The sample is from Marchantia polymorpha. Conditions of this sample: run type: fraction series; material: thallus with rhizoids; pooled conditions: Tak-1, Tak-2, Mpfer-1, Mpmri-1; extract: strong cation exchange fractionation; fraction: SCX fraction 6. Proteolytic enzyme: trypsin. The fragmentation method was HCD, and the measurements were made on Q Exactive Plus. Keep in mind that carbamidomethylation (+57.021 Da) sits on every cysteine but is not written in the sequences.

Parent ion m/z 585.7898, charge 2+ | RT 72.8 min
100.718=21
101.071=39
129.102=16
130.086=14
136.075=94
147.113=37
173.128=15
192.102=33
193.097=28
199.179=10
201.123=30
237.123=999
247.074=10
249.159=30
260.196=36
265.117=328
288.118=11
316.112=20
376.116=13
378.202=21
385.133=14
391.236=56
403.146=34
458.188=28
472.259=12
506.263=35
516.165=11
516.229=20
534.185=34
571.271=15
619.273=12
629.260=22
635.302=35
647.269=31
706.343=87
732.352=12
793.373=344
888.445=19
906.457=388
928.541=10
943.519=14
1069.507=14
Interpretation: TYLSAEDMLK
Confidence in the match: 0.99
Formula: C51H83N11O18S
Precursor mass error: +1.0 ppm
Explained intensity: 87%
Bonds covered: 8 of 9
From protein: NmrA-like domain-containing protein (AXG93_1487s1260, A0A176WN54)
Neutral mass: 1169.565 Da
Stretches of unproven order: T1-Y2
Fragment ions: 129.102 -> y1-H2O | 130.086 -> y1-NH3 | 136.075 -> Imm-Y | 147.113 -> y1 | 173.128 -> internal LS-CO | 201.123 -> internal LS | 237.123 -> a2 | 247.074 -> internal DM | 260.196 -> y2 | 265.117 -> b2 | 288.118 -> internal SAE | 316.112 -> internal AED | 376.116 -> internal EDM | 378.202 -> b3 | 391.236 -> y3 | 403.146 -> internal SAED | 506.263 -> y4 | 635.302 -> y5 | 706.343 -> y6 | 793.373 -> y7 | 888.445 -> y8-H2O | 906.457 -> y8